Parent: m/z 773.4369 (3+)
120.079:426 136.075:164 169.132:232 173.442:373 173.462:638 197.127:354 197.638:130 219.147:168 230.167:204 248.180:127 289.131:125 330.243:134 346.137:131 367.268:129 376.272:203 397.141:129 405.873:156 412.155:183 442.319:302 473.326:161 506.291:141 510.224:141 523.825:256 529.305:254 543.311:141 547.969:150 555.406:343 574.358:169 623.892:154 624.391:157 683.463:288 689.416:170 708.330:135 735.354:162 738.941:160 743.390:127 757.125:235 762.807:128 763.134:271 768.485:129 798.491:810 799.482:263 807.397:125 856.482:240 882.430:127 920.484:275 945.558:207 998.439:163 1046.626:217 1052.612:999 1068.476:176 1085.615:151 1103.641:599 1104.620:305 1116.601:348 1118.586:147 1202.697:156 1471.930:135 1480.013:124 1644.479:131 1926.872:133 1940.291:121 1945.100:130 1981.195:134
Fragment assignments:
* 708.330 = y6
* 807.397 = y7 +V
* 920.484 = y8 +L
* 1116.601 = y10 +PV
* 442.319 = b2 +(tmt)-VI
* 555.406 = b3 +L
* 683.463 = b4 +Q
* 798.491 = b5 +D
* 945.558 = b6 +F
* 1103.641 = b8 +TG
* 1202.697 = b9 +V
* 529.305 = y5-CH4SO
* 856.482 = y8-CH4SO
* 1052.612 = y10-CH4SO
* 1085.615 = b8-H2O
* 120.079 = F immonium
* 230.167 = cleaved tag
Peptide matches: {"(tmt)-VILQDFTGVPVLVDLASM(ox)R": "99%"}
Calculated monoisotopic mass: 2317.2918 Da
Mass error: -1.3 ppm
Precursor neutral mass: 2317.289 Da
Order not fixed by the main ion series: V1-I2, T7-G8, P10-V11, D14-R19

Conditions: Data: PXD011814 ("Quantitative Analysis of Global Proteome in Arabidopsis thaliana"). The sample derives from Arabidopsis thaliana. Sample conditions: material: seedling. Protease used: trypsin. Tandem mass spectra were obtained on Q Exactive by means of HCD fragmentation.